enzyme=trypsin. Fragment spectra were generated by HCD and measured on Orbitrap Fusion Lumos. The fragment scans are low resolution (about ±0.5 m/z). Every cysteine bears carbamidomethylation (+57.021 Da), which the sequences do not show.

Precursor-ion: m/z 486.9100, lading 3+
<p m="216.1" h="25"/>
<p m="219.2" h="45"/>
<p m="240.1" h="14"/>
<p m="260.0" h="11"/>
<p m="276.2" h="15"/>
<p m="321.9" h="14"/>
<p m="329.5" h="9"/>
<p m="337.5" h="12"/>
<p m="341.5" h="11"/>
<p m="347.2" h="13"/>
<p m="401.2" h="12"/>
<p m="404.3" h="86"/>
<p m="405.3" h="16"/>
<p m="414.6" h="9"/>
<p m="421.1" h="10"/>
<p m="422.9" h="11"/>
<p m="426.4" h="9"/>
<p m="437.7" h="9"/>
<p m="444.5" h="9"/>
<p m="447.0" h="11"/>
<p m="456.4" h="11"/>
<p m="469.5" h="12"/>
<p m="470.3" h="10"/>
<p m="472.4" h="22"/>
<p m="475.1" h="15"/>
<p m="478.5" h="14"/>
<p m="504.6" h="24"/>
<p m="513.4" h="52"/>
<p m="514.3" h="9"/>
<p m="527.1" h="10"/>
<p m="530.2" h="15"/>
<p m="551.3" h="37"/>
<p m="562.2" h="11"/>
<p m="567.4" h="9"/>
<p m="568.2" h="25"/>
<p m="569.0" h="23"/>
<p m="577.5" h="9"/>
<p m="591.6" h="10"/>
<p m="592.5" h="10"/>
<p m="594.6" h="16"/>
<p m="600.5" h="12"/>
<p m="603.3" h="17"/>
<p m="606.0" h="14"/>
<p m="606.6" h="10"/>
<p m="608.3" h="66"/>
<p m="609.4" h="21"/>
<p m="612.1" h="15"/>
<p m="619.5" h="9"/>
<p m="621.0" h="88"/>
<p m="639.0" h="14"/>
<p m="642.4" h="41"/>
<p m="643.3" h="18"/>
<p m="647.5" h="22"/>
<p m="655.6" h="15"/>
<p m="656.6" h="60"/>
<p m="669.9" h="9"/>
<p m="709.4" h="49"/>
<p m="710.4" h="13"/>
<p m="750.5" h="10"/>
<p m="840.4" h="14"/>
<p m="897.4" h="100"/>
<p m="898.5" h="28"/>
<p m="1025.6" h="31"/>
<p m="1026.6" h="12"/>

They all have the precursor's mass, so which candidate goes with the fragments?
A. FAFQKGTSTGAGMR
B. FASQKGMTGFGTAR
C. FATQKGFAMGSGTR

Answer: B

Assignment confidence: secure
Fragment ions:
- 219.2: b(2)
- 276.2: y(5)^2
- 347.2: y(3)
- 404.3: y(4)
- 405.3: y(4) M+1
- 426.4: b(8)^2
- 513.4: y(10)^2
- 551.3: y(5)
- 577.5: y(11)^2
- 608.3: y(6)
- 609.4: y(6) M+1
- 621.0: y(12)^2
- 656.6: y(13)^2
- 709.4: y(7)
- 710.4: y(7) M+1
- 840.4: y(8)
- 897.4: y(9)
- 898.5: y(9) M+1
- 1025.6: y(10)
- 1026.6: y(10) M+1